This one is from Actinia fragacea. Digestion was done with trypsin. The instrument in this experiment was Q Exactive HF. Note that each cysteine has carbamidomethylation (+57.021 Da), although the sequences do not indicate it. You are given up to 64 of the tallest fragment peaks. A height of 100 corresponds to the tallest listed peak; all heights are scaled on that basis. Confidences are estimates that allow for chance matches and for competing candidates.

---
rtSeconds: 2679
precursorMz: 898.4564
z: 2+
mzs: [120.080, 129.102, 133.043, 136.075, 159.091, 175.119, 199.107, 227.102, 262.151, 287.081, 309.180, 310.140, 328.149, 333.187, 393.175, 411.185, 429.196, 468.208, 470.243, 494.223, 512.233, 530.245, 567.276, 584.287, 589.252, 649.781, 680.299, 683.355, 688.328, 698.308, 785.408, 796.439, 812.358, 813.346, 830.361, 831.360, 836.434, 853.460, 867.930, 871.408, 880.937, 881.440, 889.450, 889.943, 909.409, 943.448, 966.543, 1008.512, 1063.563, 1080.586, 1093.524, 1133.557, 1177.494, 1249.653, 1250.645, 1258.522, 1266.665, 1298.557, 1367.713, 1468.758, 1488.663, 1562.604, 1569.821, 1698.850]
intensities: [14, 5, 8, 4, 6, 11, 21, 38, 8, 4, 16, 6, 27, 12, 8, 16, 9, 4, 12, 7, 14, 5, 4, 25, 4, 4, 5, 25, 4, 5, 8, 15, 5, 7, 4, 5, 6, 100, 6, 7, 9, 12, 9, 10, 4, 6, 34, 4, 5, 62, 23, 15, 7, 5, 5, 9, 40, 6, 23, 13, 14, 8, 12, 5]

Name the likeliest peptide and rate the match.
PETTTWNIGLVNHASR
Estimated confidence: 99%
Competing matches: none found

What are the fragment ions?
{"y1": 175.119, "y2": 262.151, "y3": 333.187, "y4": 470.243, "y5": 584.287, "y6": 683.355, "y7": 796.439, "y8": 853.460, "y9": 966.543, "y10": 1080.586, "y11": 1266.665, "y12": 1367.713, "y13": 1468.758, "y14²⁺": 785.408, "y15": 1698.850, "b2": 227.102, "b3": 328.149, "b4": 429.196, "b5": 530.245, "b7": 830.361, "b8": 943.448, "y8-NH3": 836.434, "y10-NH3": 1063.563, "b3-H2O": 310.140, "b4-H2O": 411.185, "b5-H2O": 512.233, "b6-H2O": 698.308, "b7-H2O": 812.358, "a2": 199.107, "prec-H2O²⁺": 889.450, "prec-NH3²⁺": 889.943, "imm. W": 159.091}

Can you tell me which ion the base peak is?
What appears at m/z 853.460 is y8, namely the last 8 residues (GLVNHASR), charge 1+.

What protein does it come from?
Fascin (LOC116297236, A0A6P8I187, Actinia tenebrosa), residues 2 to 17.

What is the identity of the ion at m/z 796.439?
It is y7 at m/z 796.439: the last 7 residues (LVNHASR), charge 1+.